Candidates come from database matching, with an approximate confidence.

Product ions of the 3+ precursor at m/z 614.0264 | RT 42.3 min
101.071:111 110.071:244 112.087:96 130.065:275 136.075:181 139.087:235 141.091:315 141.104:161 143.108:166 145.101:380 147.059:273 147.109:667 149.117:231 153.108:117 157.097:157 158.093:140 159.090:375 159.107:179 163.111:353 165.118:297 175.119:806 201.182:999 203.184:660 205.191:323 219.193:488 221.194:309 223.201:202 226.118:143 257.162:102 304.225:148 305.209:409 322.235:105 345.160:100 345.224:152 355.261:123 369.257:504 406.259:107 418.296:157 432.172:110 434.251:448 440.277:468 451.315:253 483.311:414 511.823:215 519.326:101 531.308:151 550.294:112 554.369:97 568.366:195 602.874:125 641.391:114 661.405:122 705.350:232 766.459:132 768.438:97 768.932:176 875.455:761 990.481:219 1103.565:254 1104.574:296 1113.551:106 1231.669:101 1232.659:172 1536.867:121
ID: [+304.2054]-K[+304.2054]LDGIC[+71.0371]WAVR, very likely, 90%
Theoretical neutral mass: 1839.0650 Da | Precursor error: -4.2 ppm | Observed mass: 1839.057 Da
Peak identities:
175.119: y1
875.455: y7
369.257: b1(2+)
483.311: b3(2+)
305.209: tag ion
159.090: imm. W
1104.574: y9 M+1
1103.565: y9
705.350: y5
990.481: y8
511.823: b4(2+)
568.366: b5(2+)
345.224: y3
531.308: y4
158.093: y1-NH3
432.172: internal C[+71.0371]WA
257.162: y2-NH3
345.160: internal GIC[+71.0371]
112.087: imm. R-NH3

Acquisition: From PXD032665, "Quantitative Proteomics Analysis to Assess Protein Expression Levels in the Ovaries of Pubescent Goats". Species: Capra hircus. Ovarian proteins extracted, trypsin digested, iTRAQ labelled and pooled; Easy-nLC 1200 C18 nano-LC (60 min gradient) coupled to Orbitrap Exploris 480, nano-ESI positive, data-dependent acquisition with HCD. Sample conditions: strain: Anhui white goat; material: ovary; itraq mix: prepubertal and pubertal ovaries. Proteolytic enzyme: trypsin.